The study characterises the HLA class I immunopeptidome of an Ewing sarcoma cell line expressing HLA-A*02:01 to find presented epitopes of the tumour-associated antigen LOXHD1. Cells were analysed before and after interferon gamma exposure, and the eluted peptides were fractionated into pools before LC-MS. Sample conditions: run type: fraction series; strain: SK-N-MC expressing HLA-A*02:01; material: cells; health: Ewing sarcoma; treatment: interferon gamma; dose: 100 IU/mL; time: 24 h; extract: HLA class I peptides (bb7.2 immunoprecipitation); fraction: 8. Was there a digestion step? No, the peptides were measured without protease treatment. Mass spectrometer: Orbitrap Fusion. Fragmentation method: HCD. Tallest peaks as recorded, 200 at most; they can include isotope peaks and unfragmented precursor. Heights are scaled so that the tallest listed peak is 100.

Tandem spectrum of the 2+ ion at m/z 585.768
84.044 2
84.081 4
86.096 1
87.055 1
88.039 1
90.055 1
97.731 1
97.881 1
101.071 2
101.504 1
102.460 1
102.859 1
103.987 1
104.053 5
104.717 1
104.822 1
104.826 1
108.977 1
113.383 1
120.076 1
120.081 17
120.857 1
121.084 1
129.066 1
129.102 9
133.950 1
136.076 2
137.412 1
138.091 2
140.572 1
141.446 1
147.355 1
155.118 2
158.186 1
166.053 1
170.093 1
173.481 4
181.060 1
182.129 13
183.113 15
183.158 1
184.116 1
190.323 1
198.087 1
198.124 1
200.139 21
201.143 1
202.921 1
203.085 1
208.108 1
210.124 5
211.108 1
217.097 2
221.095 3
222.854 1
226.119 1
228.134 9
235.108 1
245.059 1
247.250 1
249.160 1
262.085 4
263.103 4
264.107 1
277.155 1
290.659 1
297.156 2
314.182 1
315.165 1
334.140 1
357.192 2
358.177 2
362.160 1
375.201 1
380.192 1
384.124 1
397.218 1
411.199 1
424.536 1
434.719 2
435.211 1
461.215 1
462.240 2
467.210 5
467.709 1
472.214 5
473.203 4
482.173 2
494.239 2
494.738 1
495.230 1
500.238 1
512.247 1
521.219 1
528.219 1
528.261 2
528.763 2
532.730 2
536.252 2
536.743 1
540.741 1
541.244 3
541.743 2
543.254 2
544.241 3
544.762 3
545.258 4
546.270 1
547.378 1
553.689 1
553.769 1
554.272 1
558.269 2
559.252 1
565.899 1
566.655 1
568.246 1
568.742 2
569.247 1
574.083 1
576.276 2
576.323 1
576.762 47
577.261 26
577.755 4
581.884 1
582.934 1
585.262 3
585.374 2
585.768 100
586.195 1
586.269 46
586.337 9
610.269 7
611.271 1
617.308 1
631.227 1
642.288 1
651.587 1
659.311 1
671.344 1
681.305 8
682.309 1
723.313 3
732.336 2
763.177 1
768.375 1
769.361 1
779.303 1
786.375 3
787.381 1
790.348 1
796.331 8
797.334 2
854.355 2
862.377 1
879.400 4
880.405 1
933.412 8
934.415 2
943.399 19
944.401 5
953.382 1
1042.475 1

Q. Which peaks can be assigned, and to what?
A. 90.055 is y1 +A, 221.095 is y2 +M, 482.173 is y4 +NM(ox), 610.269 is y5 +K, 681.305 is y6 +A, 796.331 is y7 +D, 943.399 is y8 +F, 1042.475 is y9 +V, 228.134 is b2 +QV, 375.201 is b3 +F, 541.244 is b9++, 203.085 is y2-H2O, 546.270 is y5-CH4SO, 617.308 is y6-CH4SO, 732.336 is y7-CH4SO, 779.303 is y7-NH3, 879.400 is y8-CH4SO, 210.124 is b2-H2O, 211.108 is b2-NH3, 357.192 is b3-H2O, 358.177 is b3-NH3, 472.214 is b4-H2O, 473.203 is b4-NH3, 543.254 is b5-H2O, 544.241 is b5-NH3, 671.344 is b6-H2O, 786.375 is b7-NH3, 933.412 is b8-NH3, 467.210 is b8-NH3++, 532.730 is b9-NH3++, 101.071 is a1, 200.139 is a2, 553.769 is prec-CH4SO++, 576.762 is prec-H2O++, 585.768 is prec++, 235.108 is int(FD-CO), 262.085 is int(NM(ox)), 263.103 is int(FD), 314.182 is int(AKN), 315.165 is int(DAK), 334.140 is int(FDA), 461.215 is int(AKNM(ox)), 521.219 is int(KNM(ox)M), 84.044 is imm. Q-NH3, 84.081 is imm. K-NH3, 87.055 is imm. N, 88.039 is imm. D, 104.053 is imm. M, 120.081 is imm. F, 121.084 is imm. F isotope, 201.143 is a2 isotope, 264.107 is int(FD) isotope, 467.709 is b8-NH3++ isotope, 541.743 is b9++ isotope, 554.272 is prec-CH4SO++ isotope, 577.261 is prec-H2O++ isotope, 586.269 is prec++ isotope, 611.271 is y5 isotope, 682.309 is y6 isotope, 787.381 is b7-NH3 isotope, 797.334 is y7 isotope, 880.405 is y8-CH4SO isotope, 934.415 is b8-NH3 isotope, 944.401 is y8 isotope

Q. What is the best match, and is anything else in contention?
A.
#1 QVFDAKNM(ox)MA | 99%

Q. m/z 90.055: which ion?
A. The ion y1 gives the peak at m/z 90.055; it corresponds to the last residue (A), charge 1+.

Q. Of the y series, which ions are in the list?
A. y1, y2, y4, y5, y6, y7, y8 and y9.

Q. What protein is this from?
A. Tubulin beta chain (TUBB, P07437), residues 292 to 301.

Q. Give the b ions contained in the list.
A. b2, b3 and b9.